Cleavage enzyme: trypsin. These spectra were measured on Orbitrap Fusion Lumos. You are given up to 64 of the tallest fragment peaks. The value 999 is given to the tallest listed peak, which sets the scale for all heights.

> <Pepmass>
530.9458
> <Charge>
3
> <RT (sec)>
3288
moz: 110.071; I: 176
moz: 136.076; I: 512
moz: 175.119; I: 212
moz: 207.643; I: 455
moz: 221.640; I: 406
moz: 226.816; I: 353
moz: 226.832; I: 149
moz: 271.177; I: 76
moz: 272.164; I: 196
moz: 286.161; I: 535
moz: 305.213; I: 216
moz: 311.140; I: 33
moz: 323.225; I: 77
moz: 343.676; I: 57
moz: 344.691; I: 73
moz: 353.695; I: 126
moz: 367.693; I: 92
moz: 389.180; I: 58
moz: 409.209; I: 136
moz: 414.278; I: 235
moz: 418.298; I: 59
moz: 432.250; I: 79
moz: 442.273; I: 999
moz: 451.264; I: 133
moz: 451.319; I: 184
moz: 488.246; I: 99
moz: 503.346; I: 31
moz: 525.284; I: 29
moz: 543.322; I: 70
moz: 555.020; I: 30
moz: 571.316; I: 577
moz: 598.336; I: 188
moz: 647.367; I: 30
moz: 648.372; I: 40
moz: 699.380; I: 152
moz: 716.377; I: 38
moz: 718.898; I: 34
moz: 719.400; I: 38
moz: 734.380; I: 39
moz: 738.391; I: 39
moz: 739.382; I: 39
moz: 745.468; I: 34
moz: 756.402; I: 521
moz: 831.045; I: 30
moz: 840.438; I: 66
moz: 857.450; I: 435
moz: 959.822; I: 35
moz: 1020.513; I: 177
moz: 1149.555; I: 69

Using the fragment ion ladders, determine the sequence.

In neutral form, the 3+ precursor at m/z 530.9458 has a mass of 1589.816 Da.

Take water plus a proton (19.018) as the start and read the y series from the C-terminus:
y1 175.119: +156.101 = R
y3 451.264: +276.145 = a gap (could be L/I + Y, in either order)
y4 598.336: +147.072 = F
y5 699.380: +101.044 = T
y6 756.402: +57.022 = G
y7 857.450: +101.048 = T
y8 1020.513: +163.063 = Y
y9 1149.555: +129.042 = E
Interval from the last y ion to the full peptide (MH+): 441.27 = H with the terminal +304.21

b series from the N-terminal end, starting value H+ (1.007):
b1 442.273: +441.266 = H with the terminal +304.21
b2 571.316: +129.043 = E
b3 734.380: +163.064 = Y

Combined: (+304.21)-HEYTGTF<276.145>R. These steps give only the mass of each gap.

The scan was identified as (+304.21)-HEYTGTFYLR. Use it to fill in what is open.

276.145 = YL (calculated 276.147)
The peptide's calculated mass is 1589.816 Da.

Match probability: 0.99
Assigned peaks: y1 +R at 175.119; y3 +YL at 451.264; y4 +F at 598.336; y5 +T at 699.380; y6 +G at 756.402; y7 +T at 857.450; y8 +Y at 1020.513; y9 +E at 1149.555; b1 +(+304.21)-H at 442.273; b1++ at 221.640; b2 +E at 571.316; b2++ at 286.161; b3 +Y at 734.380; b3++ at 367.693; y2-NH3 at 271.177; y6-H2O at 738.391; y6-NH3 at 739.382; b4-H2O++ at 409.209; b6-H2O++ at 488.246; a1 at 414.278; a2 at 543.322; internal FY at 311.140; imm. H at 110.071; imm. Y at 136.076; whole tag at 305.213